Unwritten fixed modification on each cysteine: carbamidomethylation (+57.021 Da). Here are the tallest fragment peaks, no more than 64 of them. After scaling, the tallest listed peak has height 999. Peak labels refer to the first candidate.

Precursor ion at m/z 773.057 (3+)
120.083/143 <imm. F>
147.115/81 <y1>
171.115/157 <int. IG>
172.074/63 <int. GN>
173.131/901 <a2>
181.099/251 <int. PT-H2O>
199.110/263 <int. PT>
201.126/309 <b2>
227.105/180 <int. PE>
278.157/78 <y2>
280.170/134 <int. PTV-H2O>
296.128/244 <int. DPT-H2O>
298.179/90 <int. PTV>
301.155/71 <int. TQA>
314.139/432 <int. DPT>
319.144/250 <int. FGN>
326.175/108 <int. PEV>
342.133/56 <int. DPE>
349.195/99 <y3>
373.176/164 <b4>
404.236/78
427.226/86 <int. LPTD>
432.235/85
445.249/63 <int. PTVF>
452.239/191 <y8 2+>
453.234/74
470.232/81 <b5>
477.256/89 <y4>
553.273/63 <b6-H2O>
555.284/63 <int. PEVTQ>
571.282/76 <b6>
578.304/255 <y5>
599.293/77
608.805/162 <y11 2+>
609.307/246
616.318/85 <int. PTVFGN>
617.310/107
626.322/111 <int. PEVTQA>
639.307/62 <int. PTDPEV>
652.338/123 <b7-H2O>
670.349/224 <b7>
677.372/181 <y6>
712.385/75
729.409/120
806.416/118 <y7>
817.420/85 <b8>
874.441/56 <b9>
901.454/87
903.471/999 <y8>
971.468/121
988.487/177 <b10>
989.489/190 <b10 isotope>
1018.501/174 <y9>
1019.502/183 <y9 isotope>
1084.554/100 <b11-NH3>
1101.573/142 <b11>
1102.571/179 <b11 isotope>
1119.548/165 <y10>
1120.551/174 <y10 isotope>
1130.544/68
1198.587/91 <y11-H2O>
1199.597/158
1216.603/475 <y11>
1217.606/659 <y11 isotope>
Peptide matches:
1) SIGDPTVFGNLPTDPEVTQAMK	99%
Protein match: Tyrosine aminotransferase (TAT, P17735); Location: 77-98; Protein's organism: Homo sapiens; Neutral mass: 2316.149 Da; Order taken from the database: S1-I2, G3-D4

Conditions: The sample was obtained from Homo sapiens. Which fragmentation method? HCD.